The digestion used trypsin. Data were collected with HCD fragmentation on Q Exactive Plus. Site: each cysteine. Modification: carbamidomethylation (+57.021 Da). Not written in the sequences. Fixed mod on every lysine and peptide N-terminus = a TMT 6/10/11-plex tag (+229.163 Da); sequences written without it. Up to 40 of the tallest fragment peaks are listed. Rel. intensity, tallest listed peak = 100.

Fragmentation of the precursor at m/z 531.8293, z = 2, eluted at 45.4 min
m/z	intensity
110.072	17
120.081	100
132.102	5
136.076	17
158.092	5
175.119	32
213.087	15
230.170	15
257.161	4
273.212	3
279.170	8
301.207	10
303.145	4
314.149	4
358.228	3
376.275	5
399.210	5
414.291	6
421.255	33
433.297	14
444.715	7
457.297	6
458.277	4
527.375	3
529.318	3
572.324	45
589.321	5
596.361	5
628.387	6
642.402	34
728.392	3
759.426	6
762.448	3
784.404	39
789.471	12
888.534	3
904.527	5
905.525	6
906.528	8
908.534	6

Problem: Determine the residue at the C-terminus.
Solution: R = arginine.

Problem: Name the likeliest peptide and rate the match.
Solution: AILDFVR
Reliability: near certain

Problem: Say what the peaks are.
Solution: 175.12 -> y1, 421.26 -> y3, 762.45 -> y6, 301.21 -> b1, 414.29 -> b2, 527.38 -> b3, 642.40 -> b4, 789.47 -> b5, 888.53 -> b6, 158.09 -> y1-NH3, 257.16 -> y2-NH3, 273.21 -> a1, 120.08 -> imm. F, 230.17 -> intact tag

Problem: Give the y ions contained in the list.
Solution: y1, y3 and y6.

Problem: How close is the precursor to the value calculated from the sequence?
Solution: The theoretical value, m/z 531.8291, yields a relative error of +0.4 ppm.